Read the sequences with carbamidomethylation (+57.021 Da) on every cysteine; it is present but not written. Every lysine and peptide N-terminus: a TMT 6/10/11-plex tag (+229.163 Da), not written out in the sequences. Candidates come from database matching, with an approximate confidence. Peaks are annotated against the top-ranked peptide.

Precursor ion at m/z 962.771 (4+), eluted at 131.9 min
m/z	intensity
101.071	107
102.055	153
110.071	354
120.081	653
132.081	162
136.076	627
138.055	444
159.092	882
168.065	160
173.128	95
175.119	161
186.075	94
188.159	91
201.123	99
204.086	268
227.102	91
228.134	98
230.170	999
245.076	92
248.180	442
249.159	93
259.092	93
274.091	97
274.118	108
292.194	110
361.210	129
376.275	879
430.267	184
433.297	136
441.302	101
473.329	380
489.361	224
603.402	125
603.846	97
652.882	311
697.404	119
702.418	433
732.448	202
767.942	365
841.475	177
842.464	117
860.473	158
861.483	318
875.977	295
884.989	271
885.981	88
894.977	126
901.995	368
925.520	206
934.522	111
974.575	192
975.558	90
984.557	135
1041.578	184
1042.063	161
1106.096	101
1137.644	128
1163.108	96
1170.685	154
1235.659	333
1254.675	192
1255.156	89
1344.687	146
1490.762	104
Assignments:
376.275: y1 +K
489.361: y2 +I
603.402: y3 +N
732.448: y4 +E
861.483: y5 +E
974.575: y6 +L
1137.644: y7 +Y
652.882: b7++
702.418: b8++ +V
767.942: b9++ +M
841.475: b10++ +F
884.989: b11++ +S
934.522: b12++ +V
1041.578: b14++ +VD
1106.096: b15++ +E
1163.108: b16++ +N
875.977: b11-H2O++
925.520: b12-H2O++
975.558: b13-NH3++
1254.675: b18-NH3++
173.128: internal LS-CO
201.123: internal LS
228.134: internal NL
245.076: internal DE
259.092: internal EE
274.118: internal SW
102.055: E immonium
120.081: F immonium
136.076: Y immonium
159.092: W immonium
230.170: cleaved tag
Ranked matches:
1) NIDKEFVVMFSVVDENLSWYLEENIK (confidence 90%)
Modified residues: only the fixed ones; Formula: C169[13C]12H278N35[15N]3O51S; Monoisotopic mass: 3847.0363 Da; Matched intensity: 60%; Cleavages seen: 16 of 25; Source protein: ferroxidase (CP, A0A3Q1NJB1); Position in protein: 212-237; Observed mass: 3847.055 Da

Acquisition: The sample originates from Bos taurus. Recorded for this sample: material: serum. enzyme=trypsin. Instrument | Q Exactive.